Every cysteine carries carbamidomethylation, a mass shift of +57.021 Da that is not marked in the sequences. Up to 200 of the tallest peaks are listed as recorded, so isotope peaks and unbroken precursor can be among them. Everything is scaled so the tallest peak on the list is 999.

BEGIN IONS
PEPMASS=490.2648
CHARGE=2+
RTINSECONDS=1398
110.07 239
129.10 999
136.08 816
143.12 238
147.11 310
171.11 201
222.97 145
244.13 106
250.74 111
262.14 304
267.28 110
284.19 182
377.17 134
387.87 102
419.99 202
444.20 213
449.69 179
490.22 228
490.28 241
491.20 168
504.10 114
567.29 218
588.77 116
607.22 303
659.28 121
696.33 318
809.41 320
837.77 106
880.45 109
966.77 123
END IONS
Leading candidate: VALETYGAR
Conf.: 0.99
PTMs: none
Theoretical neutral mass: 978.5134 Da
Mass error: +1.6 ppm
Bonds covered: 4 of 8
Source protein: Transcriptional regulator, GntR family protein (MSMEG_4042, A0QZJ0)
Species: Mycolicibacterium smegmatis
Observed mass: 978.515 Da
Peak annotations: 136.08 Y immonium, 809.41 y7, 696.33 y6, 143.12 a2, 567.29 y5, 171.11 b2, 284.19 b3, 880.45 y8

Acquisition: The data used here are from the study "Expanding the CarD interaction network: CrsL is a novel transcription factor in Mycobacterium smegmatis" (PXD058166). Source species: Mycolicibacterium smegmatis. The sample: material: cells; genotype: CarD-FLAG; treatment: anhydrotetracycline induction; dose: 1 ng/mL anhydrotetracycline; time: stationary phase (24 h); medium: Middlebrook 7H9 with 0.2% glycerol and 0.05% Tween 80; extract: anti-FLAG immunoprecipitation eluate. Protease: trypsin. Recorded with HCD fragmentation (instrument: Orbitrap Fusion Lumos).